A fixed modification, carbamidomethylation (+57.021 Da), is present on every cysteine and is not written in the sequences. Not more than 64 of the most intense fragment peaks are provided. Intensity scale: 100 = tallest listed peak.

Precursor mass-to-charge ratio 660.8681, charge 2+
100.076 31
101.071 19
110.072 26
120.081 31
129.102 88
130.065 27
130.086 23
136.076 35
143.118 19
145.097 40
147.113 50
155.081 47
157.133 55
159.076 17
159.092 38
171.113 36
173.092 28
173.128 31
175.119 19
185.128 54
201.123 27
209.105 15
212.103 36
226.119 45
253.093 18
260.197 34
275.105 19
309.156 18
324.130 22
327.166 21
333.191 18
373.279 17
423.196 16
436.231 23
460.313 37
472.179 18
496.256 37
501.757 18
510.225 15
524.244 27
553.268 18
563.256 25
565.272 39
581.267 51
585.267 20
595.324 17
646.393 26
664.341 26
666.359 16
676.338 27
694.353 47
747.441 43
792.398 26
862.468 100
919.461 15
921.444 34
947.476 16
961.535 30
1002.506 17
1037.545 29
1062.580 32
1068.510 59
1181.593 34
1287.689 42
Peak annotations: [(147.113, "y1"), (333.191, "y2"), (496.256, "y3"), (595.324, "y4"), (1037.545, "y8"), (185.128, "b2"), (129.102, "y1-H2O"), (130.086, "y1-NH3"), (157.133, "a2"), (101.071, "immonium Q"), (136.076, "immonium Y"), (159.092, "immonium W")]
Matches: {"ALVSNQLVYWK": "almost certain"}
Modified residues: none; Formula: C63H97N15O16; Monoisotopic mass: 1319.7238 Da; Intensity explained: 23%; Protein: alpha-L-rhamnosidase (PBR_1225, D8DV25); Residues: 101-111; Protein's organism: Segatella baroniae; Neutral mass: 1319.722 Da; Order not shown by the fragments: A1-L2, S4-L7
Looks chimeric with: LGTVDHAPQTVDTWSLLK [z=3] - b2 171.113, y2 260.197, y3 373.279, y4 460.313, y5 646.393, b7 694.353, y6 747.441, y7 862.468, b9 919.461, y8 961.535, y9 1062.580, y11 1287.689

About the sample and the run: Sample organism: Segatella baroniae B14. Sample conditions: strain: B14; material: cells; medium: M2-B. The proteins were cleaved with trypsin. The spectra come from Q Exactive HF, and fragmentation was by HCD.